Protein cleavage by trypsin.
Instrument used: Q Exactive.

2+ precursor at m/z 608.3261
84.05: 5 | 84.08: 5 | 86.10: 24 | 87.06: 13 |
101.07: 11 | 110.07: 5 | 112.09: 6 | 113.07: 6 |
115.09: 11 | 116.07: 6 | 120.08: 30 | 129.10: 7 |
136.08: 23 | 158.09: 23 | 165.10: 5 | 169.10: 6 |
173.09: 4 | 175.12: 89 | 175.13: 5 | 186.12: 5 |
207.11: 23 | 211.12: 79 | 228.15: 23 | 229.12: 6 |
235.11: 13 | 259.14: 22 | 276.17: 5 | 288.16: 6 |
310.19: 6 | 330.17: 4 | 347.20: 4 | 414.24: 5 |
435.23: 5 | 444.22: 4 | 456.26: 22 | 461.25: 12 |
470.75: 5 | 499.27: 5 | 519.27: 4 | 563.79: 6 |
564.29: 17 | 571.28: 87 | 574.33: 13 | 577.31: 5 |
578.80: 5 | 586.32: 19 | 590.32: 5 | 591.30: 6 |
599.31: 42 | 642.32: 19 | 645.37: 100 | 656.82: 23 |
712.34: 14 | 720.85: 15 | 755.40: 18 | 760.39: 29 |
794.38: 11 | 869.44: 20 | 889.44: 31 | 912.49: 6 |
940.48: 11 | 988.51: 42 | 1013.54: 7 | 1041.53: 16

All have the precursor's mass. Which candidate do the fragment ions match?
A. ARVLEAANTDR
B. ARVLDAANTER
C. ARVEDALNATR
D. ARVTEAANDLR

Answer: C
Matched b and y ion counts: 5 for A, 6 for B, 19 for C and 6 for D.

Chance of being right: 99%
Assignments: immonium E-H2O (84.05), immonium L/I (86.10), immonium N (87.06), immonium R-NH3 (112.09), y1-NH3 (158.09), int. AT (173.09), y1 (175.12), b2-NH3 (211.12), b2 (228.15), int. VE (229.12), y2-NH3 (259.14), y2 (276.17), b3-NH3 (310.19), y3-NH3 (330.17), y3 (347.20), b8^2 (435.23), y4-NH3 (444.22), b4 (456.26), y4 (461.25), b9^2 (470.75), y10-NH3^2 (564.29), b5 (571.28), y5 (574.33), prec-H2O^2 (599.31), b6 (642.32), y6 (645.37), b7 (755.40), y7 (760.39), b8 (869.44), y8 (889.44), a9 (912.49), b9 (940.48), y9 (988.51), a10 (1013.54), b10 (1041.53)